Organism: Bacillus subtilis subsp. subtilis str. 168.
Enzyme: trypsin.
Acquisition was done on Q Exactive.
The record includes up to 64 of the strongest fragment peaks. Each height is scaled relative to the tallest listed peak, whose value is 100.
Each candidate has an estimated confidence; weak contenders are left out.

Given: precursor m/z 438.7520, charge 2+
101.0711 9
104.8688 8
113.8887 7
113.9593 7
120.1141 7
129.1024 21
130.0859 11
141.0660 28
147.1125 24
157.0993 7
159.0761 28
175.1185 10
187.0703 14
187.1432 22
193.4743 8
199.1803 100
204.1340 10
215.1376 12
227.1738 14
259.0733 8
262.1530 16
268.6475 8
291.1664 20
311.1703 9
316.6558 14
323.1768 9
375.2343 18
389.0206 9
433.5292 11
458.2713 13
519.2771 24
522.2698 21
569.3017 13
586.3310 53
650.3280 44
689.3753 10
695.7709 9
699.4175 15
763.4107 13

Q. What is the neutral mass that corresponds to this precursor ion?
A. Computed: 875.489 Da. Method: (m/z − 1.00728) × 2.

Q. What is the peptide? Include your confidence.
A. ILQM(+15.99)LSR
Assignment confidence: 0.99
Alternatives: none close

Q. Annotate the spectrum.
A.
101.0711: immonium Q
175.1185: y(1)
199.1803: a(2)
227.1738: b(2)
262.1530: y(2)
375.2343: y(3)
458.2713: y(4)-CH4SO
522.2698: y(4)
586.3310: y(5)-CH4SO
650.3280: y(5)
699.4175: y(6)-CH4SO
763.4107: y(6)